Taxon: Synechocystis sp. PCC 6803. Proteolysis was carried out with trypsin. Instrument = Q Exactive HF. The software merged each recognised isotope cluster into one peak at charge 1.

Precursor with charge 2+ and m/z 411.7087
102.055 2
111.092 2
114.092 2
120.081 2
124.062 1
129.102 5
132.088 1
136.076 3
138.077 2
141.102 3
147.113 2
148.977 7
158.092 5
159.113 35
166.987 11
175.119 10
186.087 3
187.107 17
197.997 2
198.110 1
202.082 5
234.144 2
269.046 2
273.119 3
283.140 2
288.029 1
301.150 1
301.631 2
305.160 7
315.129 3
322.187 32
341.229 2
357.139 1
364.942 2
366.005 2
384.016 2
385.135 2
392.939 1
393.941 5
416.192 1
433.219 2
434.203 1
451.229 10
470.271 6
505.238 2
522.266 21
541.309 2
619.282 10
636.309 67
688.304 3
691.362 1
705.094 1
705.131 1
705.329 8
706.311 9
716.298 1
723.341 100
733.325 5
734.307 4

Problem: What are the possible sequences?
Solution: VSNAEFR - 99%

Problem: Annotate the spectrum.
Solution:
102.055 → Imm-E
120.081 → Imm-F
158.092 → y1-NH3
159.113 → a2
175.119 → y1
186.087 → internal NA
187.107 → b2
202.082 → internal SN
273.119 → internal SNA
283.140 → b3-H2O
301.150 → b3
305.160 → y2-NH3
315.129 → internal NAE
322.187 → y2
433.219 → y3-H2O
434.203 → y3-NH3
451.229 → y3
505.238 → y4-NH3
522.266 → y4
619.282 → y5-NH3
636.309 → y5
705.329 → y6-H2O
706.311 → y6-NH3
723.341 → y6

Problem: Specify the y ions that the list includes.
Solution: y1, y2, y3, y4, y5 and y6.

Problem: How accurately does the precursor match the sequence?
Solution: The deviation from the calculated m/z of 411.7089 is -0.4 ppm.

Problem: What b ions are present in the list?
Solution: b2 and b3.